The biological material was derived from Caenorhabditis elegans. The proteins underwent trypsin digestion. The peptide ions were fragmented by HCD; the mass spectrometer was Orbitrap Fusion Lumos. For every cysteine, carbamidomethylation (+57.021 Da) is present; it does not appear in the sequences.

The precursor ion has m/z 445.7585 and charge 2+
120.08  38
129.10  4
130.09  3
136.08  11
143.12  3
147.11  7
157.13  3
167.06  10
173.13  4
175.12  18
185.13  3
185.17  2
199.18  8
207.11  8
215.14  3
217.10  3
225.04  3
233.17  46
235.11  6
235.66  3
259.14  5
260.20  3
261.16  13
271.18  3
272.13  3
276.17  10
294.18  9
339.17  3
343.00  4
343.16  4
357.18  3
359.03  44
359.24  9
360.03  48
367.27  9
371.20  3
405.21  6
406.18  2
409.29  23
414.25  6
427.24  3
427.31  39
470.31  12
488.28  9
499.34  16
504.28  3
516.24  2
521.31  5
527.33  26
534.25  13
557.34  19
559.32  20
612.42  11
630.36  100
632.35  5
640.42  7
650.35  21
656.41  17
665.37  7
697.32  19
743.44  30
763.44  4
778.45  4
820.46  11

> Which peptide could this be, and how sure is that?
FLAAEAIR (confidence 0.99)

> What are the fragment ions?
175.12 → y1
359.24 → y3
488.28 → y4
559.32 → y5
630.36 → y6
743.44 → y7
261.16 → b2
271.18 → y2-NH3
233.17 → a2
272.13 → internal AAE
343.16 → internal AAEA
120.08 → F immonium
Further peaks fit a co-eluting peptide: RISGLIYEETR (3+), giving y2 276.17, y3 405.21, b4 414.25, b5 527.33, y4 534.25, b6 640.42, y5 697.32